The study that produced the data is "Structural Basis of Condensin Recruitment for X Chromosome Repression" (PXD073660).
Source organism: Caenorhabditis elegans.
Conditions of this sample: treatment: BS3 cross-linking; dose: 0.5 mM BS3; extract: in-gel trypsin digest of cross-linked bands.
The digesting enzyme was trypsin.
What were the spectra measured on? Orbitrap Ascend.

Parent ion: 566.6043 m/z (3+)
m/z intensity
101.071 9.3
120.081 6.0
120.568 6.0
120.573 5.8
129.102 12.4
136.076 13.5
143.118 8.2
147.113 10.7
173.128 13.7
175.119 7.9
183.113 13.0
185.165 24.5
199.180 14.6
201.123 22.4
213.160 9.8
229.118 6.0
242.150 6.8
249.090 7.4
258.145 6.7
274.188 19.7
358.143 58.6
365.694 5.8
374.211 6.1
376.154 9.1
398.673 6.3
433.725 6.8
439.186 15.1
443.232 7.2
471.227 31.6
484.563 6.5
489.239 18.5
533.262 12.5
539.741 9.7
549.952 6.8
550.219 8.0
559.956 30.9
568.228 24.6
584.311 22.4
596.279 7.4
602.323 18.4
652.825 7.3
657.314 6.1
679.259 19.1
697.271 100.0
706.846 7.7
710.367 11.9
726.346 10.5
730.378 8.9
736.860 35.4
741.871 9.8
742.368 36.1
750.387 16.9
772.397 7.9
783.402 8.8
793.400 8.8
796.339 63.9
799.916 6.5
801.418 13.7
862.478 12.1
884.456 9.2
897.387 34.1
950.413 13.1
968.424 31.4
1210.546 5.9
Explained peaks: imm(Q) 101.071, y1-H2O+ 129.102, y1+ 147.113, a2+ 201.123, b2+ 229.118, int(LQ) 242.150, y2-H2O+ 258.145, b3-H2O+ 358.143, int(M[Oxidation]LL) 374.211, b3+ 376.154, y6++ 398.673, y3+ 439.186, b4-H2O+ 471.227, b4+ 489.239, y9-H2O++ 539.741, y4-H2O+ 550.219, y4+ 568.228, b5-H2O+ 584.311, y10-H2O++ 596.279, b5+ 602.323, y11-H2O++ 652.825, y5-H2O+ 679.259, y5+ 697.271, y12-H2O++ 726.346, b6+ 730.378, b7-H2O+ 783.402, y6+ 796.339, b7+ 801.418, b8-H2O+ 884.456, y7+ 897.387, y8-H2O+ 950.413, y8+ 968.424
Proposed peptide: EVM[Oxidation]LLQATVEEM[Dioxidation]EK
Match confidence: very likely
Modified residues: oxidation on M3 and dioxidation on M12; Calculated mass: 1696.7899 Da; Error: +0.7 ppm; Matched intensity: 62%; Backbone bonds with an ion: 11 of 13; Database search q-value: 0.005; Protein's organism: Caenorhabditis elegans; Neutral mass: 1696.791 Da; Stretches of unproven order: E1-V2, M12-E13